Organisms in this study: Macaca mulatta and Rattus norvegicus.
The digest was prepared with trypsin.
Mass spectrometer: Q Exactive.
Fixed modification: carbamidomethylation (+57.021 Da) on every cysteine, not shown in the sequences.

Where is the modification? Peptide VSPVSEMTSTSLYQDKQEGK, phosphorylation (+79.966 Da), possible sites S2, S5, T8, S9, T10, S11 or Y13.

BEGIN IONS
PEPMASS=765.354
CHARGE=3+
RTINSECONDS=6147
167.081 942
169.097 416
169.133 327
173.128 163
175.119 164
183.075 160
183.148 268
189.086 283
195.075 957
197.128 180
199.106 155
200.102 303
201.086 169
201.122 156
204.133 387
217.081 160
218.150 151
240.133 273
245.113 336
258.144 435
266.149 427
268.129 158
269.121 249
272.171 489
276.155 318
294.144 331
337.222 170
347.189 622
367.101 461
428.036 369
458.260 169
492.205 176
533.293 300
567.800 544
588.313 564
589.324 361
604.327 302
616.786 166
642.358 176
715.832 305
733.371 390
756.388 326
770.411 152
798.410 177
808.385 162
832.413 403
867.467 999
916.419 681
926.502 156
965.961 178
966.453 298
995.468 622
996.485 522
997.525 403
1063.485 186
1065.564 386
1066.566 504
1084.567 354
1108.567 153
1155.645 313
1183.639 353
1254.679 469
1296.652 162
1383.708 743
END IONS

Fits S2, not S5: y16^2+ at 916.419 and y17^2+ at 965.961. A modification at S2 accounts for y14^2+ at 808.385, y16^2+ at 916.419 and y17^2+ at 965.961, whereas one at T8 does not. For y14^2+ at 808.385, y16^2+ at 916.419 and y17^2+ at 965.961, S2 gives a match and placement on S9 gives none. The site is S2, that is, VS(+79.97)PVSEMTSTSLYQDKQEGK.

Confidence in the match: 99%
Matched peaks:
b2-98 169.097
y2 204.133
b3-98 266.149
y5 589.324
y14^2+ 808.385
y7 832.413
y16^2+ 916.419
y17^2+ 965.961
y8 995.468
y9 1108.567
y11 1296.652